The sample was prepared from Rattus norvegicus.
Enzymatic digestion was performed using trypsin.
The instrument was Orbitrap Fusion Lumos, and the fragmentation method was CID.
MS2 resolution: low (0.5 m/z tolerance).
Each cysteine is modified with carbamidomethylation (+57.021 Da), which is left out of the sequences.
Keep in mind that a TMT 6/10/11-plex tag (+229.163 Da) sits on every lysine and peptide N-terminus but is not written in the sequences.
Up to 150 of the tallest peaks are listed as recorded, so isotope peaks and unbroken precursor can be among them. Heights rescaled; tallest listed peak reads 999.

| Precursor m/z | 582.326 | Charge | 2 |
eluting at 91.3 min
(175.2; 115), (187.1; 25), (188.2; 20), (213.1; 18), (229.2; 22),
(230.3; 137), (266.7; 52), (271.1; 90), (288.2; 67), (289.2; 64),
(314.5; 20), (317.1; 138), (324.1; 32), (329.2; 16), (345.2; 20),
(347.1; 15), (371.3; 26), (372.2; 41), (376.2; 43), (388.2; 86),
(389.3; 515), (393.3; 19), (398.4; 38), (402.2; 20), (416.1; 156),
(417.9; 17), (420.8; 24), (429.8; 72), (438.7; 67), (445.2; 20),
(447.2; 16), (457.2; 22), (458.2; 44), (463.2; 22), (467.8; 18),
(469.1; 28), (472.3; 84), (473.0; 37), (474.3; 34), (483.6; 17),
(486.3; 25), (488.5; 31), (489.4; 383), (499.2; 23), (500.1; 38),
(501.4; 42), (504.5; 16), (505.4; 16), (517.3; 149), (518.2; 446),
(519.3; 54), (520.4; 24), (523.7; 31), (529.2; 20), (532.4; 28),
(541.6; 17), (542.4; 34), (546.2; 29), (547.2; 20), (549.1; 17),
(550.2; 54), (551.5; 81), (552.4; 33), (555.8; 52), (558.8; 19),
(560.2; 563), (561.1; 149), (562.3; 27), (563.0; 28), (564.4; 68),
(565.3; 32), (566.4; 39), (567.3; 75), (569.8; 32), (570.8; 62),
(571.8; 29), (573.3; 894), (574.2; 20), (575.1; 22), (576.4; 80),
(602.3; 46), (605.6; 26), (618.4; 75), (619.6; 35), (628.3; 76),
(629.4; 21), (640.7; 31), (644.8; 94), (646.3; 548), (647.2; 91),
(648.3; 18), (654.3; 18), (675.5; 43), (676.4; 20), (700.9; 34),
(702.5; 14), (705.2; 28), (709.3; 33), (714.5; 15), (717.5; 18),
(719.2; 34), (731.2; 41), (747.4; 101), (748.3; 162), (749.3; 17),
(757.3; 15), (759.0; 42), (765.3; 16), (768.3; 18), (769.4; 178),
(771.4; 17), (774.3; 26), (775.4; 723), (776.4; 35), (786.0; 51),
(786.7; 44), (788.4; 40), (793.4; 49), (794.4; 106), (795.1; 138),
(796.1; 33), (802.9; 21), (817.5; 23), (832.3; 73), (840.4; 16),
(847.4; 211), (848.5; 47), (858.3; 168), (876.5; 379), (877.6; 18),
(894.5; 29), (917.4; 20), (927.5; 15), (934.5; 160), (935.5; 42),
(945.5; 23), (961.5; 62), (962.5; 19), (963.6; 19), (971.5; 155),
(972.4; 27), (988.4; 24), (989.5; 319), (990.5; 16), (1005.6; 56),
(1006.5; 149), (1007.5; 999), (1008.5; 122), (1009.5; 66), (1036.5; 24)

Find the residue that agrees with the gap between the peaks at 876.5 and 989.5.
Gap 113.0: leucine or isoleucine (L/I), residue mass 113.1.

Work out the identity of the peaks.
y1 +R 175.2; y2 +L 288.2; y3 +T 389.3; y4 +E 518.2; y6 +TE 748.3; y7 +V 847.4; b1 +S 317.1; b2 +V 416.1; b3 +T 517.3; b4 +E 646.3; b5 +E 775.4; b6 +T 876.5; b7 +L 989.5; y2-17 271.1; y3-17 372.2; b3-18 499.2; b6-18 858.3; b7-18 971.5; a2 388.2; a3 489.4; a5 747.4; parent-18^2 573.3; y4+i 519.3; y6+i 749.3; b5+i 776.4; b6+i 877.6; b7-18+i 972.4; b7+i 990.5

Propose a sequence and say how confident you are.
SVTEETLR
Certainty: 0.99

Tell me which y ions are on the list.
y1, y2, y3, y4, y6 and y7.

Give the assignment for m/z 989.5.
Assignment for m/z 989.5: b7, i.e. the first 7 residues (SVTEETL), charge 1+.

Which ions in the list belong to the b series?
b1, b2, b3, b4, b5, b6 and b7.

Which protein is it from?
Carbamoyl-phosphate synthase [ammonia], mitochondrial (Cps1, P07756), residues 898 to 905.